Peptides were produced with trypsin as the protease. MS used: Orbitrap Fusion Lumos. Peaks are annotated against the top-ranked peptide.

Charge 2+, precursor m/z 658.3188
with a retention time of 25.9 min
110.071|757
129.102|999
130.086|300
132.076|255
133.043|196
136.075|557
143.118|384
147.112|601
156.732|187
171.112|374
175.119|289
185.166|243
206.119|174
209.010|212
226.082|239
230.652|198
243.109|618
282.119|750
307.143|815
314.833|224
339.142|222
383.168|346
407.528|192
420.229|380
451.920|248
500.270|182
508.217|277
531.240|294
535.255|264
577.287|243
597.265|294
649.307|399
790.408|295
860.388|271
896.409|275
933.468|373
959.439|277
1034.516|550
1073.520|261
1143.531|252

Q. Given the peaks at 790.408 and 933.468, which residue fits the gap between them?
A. The observed gap, 143.060, agrees with the residue mass of glutamate (E) with methylation, 143.058.

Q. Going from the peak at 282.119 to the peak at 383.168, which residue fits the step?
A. The step is 101.049; threonine (T) has residue mass 101.048 and matches it.

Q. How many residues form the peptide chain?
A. The peptide has 12 residues.

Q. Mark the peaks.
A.
147.11 y1
307.14 y2
420.23 y3
535.26 y4
790.41 y7
933.47 y8
1034.52 y9
282.12 b3
383.17 b4
597.27 b6
896.41 b9
129.10 y1-H2O
130.09 y1-NH3
577.29 y10-H2O^2
508.22 b5-H2O
649.31 prec-H2O^2
110.07 immonium H
133.04 immonium C(cam)

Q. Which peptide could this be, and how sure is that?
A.
1. SGHTE(me)AAIDLC(cam)K [90%]